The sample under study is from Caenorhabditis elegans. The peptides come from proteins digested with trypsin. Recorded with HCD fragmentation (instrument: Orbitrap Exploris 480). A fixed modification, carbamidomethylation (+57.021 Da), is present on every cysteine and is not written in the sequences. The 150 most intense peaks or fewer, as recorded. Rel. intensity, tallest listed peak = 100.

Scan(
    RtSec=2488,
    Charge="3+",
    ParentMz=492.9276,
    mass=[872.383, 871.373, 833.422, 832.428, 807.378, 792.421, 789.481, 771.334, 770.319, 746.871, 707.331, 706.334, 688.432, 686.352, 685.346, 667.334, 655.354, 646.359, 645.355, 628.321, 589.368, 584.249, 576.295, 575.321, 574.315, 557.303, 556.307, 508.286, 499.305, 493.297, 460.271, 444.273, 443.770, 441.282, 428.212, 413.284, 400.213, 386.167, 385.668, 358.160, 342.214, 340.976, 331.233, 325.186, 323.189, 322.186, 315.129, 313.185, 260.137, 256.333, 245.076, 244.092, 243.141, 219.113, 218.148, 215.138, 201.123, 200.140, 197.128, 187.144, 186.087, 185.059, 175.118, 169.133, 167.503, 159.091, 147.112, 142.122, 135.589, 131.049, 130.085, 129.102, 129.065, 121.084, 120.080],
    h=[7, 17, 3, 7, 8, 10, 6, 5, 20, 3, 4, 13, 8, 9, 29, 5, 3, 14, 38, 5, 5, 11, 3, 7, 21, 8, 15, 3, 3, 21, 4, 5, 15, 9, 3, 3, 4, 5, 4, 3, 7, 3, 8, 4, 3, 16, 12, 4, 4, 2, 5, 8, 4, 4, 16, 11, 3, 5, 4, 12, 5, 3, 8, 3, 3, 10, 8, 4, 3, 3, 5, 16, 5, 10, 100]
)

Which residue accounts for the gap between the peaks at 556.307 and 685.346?
Here the gap is 129.039, a match for glutamate (E) with its residue mass of 129.043.

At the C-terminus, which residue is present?
K, lysine.

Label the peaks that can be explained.
| m/z | ion |
|---|---|
| 147.112 | y1 +K |
| 218.148 | y2 +A |
| 331.233 | y3 +I |
| 460.271 | y4 +E |
| 574.315 | y5 +N |
| 645.355 | y6 +A |
| 792.421 | y7 +F |
| 243.141 | b2 +KN |
| 342.214 | b3 +V |
| 441.282 | b4 +V |
| 556.307 | b5 +D |
| 685.346 | b6 +E |
| 832.428 | b7 +F |
| 129.102 | y1-18 |
| 130.085 | y1-17 |
| 200.140 | y2-18 |
| 201.123 | y2-17 |
| 628.321 | y6-17 |
| 325.186 | b3-17 |
| 667.334 | b6-18 |
| 413.284 | a4 |
| 186.087 | int AN |
| 219.113 | int FA |
| 244.092 | int NE |
| 245.076 | int DE |
| 313.185 | int NVV |
| 315.129 | int ANE |
| 428.212 | int NVVD |
| 120.080 | imm(F) |
| 121.084 | imm(F) isotope |
| 575.321 | y5 isotope |
| 646.359 | y6 isotope |
| 686.352 | b6 isotope |

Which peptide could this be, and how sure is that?
KNVVDEFANEIAK - almost certain, 99%

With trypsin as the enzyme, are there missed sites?
Count: 1. Location: after K1.

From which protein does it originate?
Proteasome component Ecm29 N-terminal domain-containing protein (ecps-1, Q18983), residues 1127 to 1139.